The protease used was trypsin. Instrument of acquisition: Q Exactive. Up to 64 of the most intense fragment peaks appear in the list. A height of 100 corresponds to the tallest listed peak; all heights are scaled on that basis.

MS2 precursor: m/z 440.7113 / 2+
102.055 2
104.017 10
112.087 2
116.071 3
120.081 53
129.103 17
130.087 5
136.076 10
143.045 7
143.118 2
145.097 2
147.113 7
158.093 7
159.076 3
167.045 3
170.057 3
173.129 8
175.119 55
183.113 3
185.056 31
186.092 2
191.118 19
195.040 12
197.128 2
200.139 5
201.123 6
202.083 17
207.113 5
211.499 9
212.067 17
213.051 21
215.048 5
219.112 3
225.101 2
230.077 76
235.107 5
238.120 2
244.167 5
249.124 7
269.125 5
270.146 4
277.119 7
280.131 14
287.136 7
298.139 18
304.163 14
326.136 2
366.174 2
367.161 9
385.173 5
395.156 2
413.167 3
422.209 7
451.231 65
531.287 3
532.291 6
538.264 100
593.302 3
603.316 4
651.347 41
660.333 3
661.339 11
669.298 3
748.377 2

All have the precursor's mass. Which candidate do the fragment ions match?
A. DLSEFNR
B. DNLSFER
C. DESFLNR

Final answer: B, DNLSFER. The b and y ion matches total 1 for A, 6 for B and 1 for C.

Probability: 99%
Marked peaks: 102.055 immonium E, 112.087 immonium R-NH3, 120.081 immonium F, 158.093 y1-NH3, 173.129 int LS-CO, 175.119 y1, 183.113 int LS-H2O, 201.123 int LS, 202.083 a2, 207.113 int SF-CO, 212.067 b2-H2O, 213.051 b2-NH3, 230.077 b2, 235.107 int SF, 249.124 int FE-CO, 277.119 int FE, 287.136 y2-NH3, 304.163 y2, 326.136 b3-NH3, 413.167 b4-NH3, 451.231 y3, 538.264 y4, 651.347 y5